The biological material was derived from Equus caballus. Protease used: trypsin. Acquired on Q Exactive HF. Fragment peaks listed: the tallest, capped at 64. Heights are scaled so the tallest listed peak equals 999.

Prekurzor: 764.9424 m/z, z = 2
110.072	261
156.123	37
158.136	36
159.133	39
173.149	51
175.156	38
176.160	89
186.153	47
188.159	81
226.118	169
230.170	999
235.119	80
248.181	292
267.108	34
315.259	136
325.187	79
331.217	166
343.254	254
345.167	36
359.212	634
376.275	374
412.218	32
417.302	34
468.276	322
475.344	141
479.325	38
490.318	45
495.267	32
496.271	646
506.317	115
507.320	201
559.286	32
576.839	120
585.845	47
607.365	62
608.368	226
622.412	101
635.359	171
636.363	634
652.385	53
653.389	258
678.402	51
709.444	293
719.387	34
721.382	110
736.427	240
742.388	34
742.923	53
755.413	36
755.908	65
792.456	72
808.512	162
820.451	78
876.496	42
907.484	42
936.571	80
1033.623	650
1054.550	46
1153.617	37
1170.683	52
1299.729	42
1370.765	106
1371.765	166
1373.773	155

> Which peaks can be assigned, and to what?
- y1, 376.275
- y2, 475.344
- y3, 622.412
- y4, 709.444
- y5, 808.512
- y6, 936.571
- y7, 1033.623
- y8, 1170.683
- y8++, 585.845
- b1, 359.212
- b2, 496.271
- b4, 721.382
- b5, 820.451
- b6, 907.484
- b7, 1054.550
- b8, 1153.617
- y8-H2O++, 576.839
- a1, 331.217
- a2, 468.276
- a5, 792.456
- int(PQ), 226.118
- int(HP), 235.119
- int(PQV), 325.187
- int(PQVS), 412.218
- int(PQVSF), 559.286
- imm. H, 110.072
- tag ion, 230.170

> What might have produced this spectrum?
{"(tmt)-EHPQVSFVK(tmt)": "99%"}

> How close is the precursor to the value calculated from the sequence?
Calc. m/z 764.9480, error -7.4 ppm.

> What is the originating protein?
Glutaredoxin 3 (GLRX3, A0A9L0TUL0), residues 58 to 66 (not unique: other genes encoding it, 1).

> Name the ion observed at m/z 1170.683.
The ion y8 accounts for m/z 1170.683: the last 8 residues (HPQVSFVK), charge 1+.

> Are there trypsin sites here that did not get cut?
Zero.